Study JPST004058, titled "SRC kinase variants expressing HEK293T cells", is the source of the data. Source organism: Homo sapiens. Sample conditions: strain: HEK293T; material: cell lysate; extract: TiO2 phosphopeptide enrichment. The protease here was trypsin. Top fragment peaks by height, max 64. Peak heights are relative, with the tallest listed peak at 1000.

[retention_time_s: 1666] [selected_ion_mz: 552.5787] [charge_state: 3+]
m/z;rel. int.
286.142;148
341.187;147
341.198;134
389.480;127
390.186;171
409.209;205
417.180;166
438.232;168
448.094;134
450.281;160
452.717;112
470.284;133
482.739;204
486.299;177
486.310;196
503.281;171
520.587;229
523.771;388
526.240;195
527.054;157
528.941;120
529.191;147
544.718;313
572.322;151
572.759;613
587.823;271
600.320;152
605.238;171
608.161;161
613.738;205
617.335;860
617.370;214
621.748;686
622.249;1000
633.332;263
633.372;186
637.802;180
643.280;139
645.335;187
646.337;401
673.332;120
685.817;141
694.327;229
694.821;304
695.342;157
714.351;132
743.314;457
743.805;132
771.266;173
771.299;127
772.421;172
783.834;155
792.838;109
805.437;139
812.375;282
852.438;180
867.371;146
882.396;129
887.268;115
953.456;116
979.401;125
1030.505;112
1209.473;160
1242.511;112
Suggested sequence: AVDKPPS(ph)PS(ph)PIEMK
How sure: 0.90
Modifications: phosphorylation on S7 and phosphorylation on S9 | Calculated mass: 1654.7079 Da | Error: +3.9 ppm | Bond coverage: 5 of 13 | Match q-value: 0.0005 | Taxon: Homo sapiens | Observed mass: 1654.714 Da
Identified fragments:
mz,ion
286.142,b3
341.187,internal DKP
572.759,y10-H3PO4²⁺
600.320,y5-NH3
617.335,y5
621.748,y10²⁺
622.249,y10²⁺ 13C
694.327,y12-H3PO4²⁺
743.314,y12²⁺
783.834,y13-H2O²⁺
792.838,y13²⁺
1242.511,y10